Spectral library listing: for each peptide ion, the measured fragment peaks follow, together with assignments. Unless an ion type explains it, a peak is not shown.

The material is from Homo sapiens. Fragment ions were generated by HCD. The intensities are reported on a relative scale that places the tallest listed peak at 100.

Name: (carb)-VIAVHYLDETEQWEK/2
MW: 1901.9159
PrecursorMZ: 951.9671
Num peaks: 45
101.07 4 imm(Q)
102.06 4 imm(E)
110.07 43 imm(H)
115.09 8 a1
129.10 11 y1-H2O
130.09 10 y1-NH3
143.08 18 b1
147.11 14 y1
159.09 39 imm(W)
185.13 3 int. IA
237.13 11 int. VH
256.17 99 b2
258.14 17 y2-H2O
273.13 11 int. HY-CO
276.16 13 y2
284.20 12 int. IAV
301.13 12 int. HY
308.17 6 int. AVH
316.13 7 int. WE
327.20 100 b3
400.20 7 int. VHY
421.25 4 int. IAVH
426.27 20 b4
462.23 23 y3
471.24 5 int. AVHY
529.24 8 int. HYLD
535.34 3 a5
545.24 3 int. TEQW
563.33 23 b5
572.28 7 y4-H2O
573.27 7 y4-NH3
590.30 7 y4
719.34 5 y5
726.39 12 b6
739.33 17 y11++
820.38 6 y6
839.48 8 b7
949.42 5 y7
954.51 5 b8
1064.45 14 y8
1083.55 8 b9
1177.54 19 y9
1340.60 22 y10
1441.70 5 b12
1477.66 18 y11
Match probability: 99%